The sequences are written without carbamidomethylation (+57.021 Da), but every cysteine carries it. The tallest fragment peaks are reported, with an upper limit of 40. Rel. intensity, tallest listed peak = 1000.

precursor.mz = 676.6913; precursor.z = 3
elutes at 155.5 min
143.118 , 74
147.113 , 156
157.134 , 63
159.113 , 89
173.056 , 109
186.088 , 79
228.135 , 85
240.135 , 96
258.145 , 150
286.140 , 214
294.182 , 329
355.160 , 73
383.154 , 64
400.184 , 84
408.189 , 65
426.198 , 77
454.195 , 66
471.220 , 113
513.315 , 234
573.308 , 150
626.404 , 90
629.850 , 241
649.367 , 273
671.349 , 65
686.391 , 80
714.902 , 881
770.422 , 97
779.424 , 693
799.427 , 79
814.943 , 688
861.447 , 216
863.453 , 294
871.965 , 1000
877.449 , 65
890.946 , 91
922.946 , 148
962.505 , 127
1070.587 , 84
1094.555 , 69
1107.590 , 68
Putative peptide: DGLNAEGLLRQPDAGNIFK - 99%
PTMs: none
Error: +4.2 ppm
Explained intensity: 79%
Protein's organism: Mus musculus
Order taken from the database: D1-G2, R10-Q11, P12-D13, A14-I17
Identified fragments:
147.11,y1
294.18,y2
649.37,y6
861.45,y8
573.31,y10 2+
629.85,y11 2+
686.39,y12 2+
714.90,y13 2+
779.42,y14 2+
814.94,y15 2+
871.97,y16 2+
173.06,b2
286.14,b3
400.18,b4
471.22,b5
770.42,y14-H2O 2+
863.45,y16-NH3 2+
383.15,b4-NH3
454.20,b5-NH3
258.15,a3
186.09,int. NA
228.14,int. LN

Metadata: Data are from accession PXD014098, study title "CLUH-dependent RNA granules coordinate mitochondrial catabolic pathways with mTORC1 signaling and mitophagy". The sample was obtained from Mus musculus. Recorded for this sample: material: primary hepatocytes; genotype: liver-specific Cluh knockout. Protein cleavage by trypsin. MS instrument: Q Exactive | fragmentation: HCD.